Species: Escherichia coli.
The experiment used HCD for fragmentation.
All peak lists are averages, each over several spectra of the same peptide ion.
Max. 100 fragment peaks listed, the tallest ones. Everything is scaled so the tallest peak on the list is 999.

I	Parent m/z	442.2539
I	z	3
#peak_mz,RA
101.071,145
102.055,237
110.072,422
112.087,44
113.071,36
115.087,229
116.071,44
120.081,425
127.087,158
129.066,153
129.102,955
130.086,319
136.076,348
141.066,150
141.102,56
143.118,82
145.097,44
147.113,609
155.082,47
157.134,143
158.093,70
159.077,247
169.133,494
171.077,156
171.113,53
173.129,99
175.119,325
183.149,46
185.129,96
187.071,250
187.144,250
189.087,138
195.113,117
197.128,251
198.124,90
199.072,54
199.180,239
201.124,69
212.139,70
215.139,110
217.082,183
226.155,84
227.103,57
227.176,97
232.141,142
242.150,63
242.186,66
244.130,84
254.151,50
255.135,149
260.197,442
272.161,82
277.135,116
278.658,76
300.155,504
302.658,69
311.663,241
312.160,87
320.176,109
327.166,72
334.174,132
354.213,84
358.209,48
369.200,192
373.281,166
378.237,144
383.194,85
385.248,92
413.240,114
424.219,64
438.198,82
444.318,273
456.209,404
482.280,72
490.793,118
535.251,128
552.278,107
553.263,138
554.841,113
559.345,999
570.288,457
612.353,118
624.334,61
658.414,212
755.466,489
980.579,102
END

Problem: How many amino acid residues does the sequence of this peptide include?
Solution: 12 residues in total.

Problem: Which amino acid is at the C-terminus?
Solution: Lysine (K).

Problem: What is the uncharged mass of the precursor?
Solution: The expression (m/z − 1.00728) × 3 evaluates to 1323.740 Da.

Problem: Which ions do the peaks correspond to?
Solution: 147.113 y1 +K | 260.197 y2 +L | 373.281 y3 +L | 187.144 y3^2 | 444.318 y4 +A | 559.345 y5 +N(deam) | 658.414 y6 +V | 755.466 y7 +P | 378.237 y7^2 | 980.579 y9 +PQ | 490.793 y9^2 | 554.841 y10^2 +K | 612.353 y11^2 +D | 217.082 b2 +TD | 570.288 b5 +KPQ | 334.174 b6^2 +P | 129.102 y1-H2O | 130.086 y1-NH3 | 242.186 y2-H2O | 482.280 y9-NH3^2 | 199.072 b2-H2O | 327.166 b3-H2O | 424.219 b4-H2O | 552.278 b5-H2O | 553.263 b5-NH3 | 277.135 b5-NH3^2 | 189.087 a2 | 300.155 N(deam)AL internal | 312.160 PVN(deam) internal | 354.213 KPQ internal | 383.194 PVN(deam)A internal | 413.240 N(deam)ALL internal | 101.071 Imm-Q

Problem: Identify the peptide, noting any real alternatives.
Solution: TDKPQPVN(deam)ALLK
Confidence: 0.99

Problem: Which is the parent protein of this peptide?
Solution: Outer membrane protein TolC (tolC, P02930), residues 225 to 236.